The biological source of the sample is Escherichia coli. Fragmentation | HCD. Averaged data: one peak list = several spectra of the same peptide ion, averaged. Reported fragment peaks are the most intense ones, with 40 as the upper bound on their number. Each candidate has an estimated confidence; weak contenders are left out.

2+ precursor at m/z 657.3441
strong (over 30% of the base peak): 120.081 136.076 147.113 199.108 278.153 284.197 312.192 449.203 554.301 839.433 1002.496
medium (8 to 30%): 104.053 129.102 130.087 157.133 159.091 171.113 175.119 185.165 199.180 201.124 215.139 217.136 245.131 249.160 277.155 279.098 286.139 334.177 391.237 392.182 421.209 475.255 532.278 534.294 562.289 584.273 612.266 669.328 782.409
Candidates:
1. (+27.99)-VALYGIDYLMK (99%)
Modifications: formylation on the N-terminus
Matched intensity: 80%
Bond coverage: 9 of 10
Protein's organism: Escherichia coli
Peak labels:
m/z 839.433: y7
m/z 312.192: b3
m/z 136.076: Imm-Y
m/z 1002.496: y8
m/z 284.197: a3
m/z 199.108: b2
m/z 449.203: int(YGID)
m/z 278.153: y2
m/z 147.113: y1
m/z 554.301: y4
m/z 669.328: y5
m/z 249.160: int(LY-CO)
m/z 129.102: y1-H2O
m/z 391.237: y3
m/z 392.182: int(IDY)
m/z 286.139: int(GID)
m/z 130.087: y1-NH3
m/z 279.098: int(DY)
m/z 277.155: int(LY)
m/z 782.409: y6
m/z 475.255: b4
m/z 104.053: Imm-M
m/z 171.113: a2
m/z 245.131: int(LM)
m/z 532.278: b5
m/z 217.136: int(LM-CO)
m/z 334.177: int(LYG)